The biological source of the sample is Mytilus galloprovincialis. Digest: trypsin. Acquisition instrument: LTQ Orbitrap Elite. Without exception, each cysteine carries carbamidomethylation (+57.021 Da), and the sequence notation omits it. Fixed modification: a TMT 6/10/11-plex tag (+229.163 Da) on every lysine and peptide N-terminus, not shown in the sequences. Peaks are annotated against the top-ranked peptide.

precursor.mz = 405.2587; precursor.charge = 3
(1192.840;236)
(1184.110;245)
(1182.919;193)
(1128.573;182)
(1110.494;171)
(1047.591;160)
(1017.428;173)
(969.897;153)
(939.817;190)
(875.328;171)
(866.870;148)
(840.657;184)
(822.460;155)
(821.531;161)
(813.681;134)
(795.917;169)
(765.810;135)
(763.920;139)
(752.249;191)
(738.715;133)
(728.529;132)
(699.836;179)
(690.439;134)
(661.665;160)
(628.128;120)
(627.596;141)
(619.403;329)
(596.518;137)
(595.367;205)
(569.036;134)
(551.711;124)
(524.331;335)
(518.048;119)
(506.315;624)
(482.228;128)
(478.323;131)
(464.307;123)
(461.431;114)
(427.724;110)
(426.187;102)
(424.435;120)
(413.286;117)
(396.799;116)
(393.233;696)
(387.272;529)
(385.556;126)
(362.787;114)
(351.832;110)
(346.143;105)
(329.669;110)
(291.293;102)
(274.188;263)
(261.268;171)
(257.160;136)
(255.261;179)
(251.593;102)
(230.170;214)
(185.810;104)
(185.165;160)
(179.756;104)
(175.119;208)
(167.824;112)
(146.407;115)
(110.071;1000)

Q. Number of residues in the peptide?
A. 8 residues.

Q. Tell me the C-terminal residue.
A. Arginine, R.

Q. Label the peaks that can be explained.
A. imm. H (110.071), y1 (175.119), whole tag (230.170), y2-NH3 (257.160), y2 (274.188), y3 (387.272), b1 (393.233), a2 (478.323), b2 (506.315), y4 (524.331), y5 (595.367), b3 (619.403), b4 (690.439), y7 (821.531)

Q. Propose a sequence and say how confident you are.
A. YLLAHLVR (prob. 99%)

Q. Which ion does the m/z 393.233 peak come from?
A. That's b1 at m/z 393.233, in other words the first residue (Y), charge 1+.

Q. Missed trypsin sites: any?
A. None.

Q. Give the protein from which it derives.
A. Beta-chimaerin (MGAL_10B043909, A0A8B6GY58), residues 428 to 435 (not unique: other genes encoding it, 1).

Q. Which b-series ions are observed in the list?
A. b1, b2, b3 and b4.